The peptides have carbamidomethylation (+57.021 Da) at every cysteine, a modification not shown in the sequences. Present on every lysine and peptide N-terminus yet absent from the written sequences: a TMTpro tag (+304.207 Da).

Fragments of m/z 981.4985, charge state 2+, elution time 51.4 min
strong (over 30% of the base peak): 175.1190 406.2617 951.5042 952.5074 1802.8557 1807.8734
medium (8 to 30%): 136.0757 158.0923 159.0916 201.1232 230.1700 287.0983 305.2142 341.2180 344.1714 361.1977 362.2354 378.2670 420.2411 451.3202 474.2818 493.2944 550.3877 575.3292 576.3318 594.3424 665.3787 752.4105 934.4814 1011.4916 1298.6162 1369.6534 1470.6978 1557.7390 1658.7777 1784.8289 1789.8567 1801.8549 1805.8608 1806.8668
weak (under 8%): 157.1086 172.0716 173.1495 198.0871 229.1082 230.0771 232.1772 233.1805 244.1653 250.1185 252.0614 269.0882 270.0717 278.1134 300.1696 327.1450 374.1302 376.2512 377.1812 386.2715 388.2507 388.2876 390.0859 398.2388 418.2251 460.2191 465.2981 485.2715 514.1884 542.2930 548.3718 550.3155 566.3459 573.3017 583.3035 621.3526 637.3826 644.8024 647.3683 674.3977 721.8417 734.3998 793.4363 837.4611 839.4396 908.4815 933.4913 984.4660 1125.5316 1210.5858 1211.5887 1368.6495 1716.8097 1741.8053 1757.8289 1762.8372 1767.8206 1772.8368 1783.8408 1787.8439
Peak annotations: 175.1190 = y(1), 361.1977 = y(2), 474.2818 = y(3), 575.3292 = y(4), 674.3977 = y(5), 837.4611 = y(6), 951.5042 = y(7), 1210.5858 = y(10), 1368.6495 = y(12), 406.2617 = b(1), 493.2944 = b(2), 594.3424 = b(3), 665.3787 = b(4), 752.4105 = b(5), 839.4396 = b(6), 1011.4916 = b(8), 1125.5316 = b(9), 157.1086 = y(1)-H2O, 158.0923 = y(1)-NH3, 344.1714 = y(2)-NH3, 933.4913 = y(7)-H2O, 934.4814 = y(7)-NH3, 576.3318 = b(3)-H2O, 647.3683 = b(4)-H2O, 734.3998 = b(5)-H2O, 1369.6534 = b(11)-H2O, 1470.6978 = b(12)-H2O, 378.2670 = a(1), 465.2981 = a(2), 566.3459 = a(3), 637.3826 = a(4), 287.0983 = internal GDN, 374.1302 = internal SGDN, 377.1812 = internal NYV, 136.0757 = immonium Y, 159.0916 = immonium W, 305.2142 = tag ion
Putative peptide: TSTASSGDNYVTLWR
How sure: 99%
PTMs: only the fixed ones; Explained intensity: 43%; Bonds covered: 13 of 14; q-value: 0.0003

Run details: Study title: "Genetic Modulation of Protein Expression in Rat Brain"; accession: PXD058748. The sample material stems from Rattus norvegicus. The digestion used trypsin. Spectra from Orbitrap Fusion, fragmentation method HCD.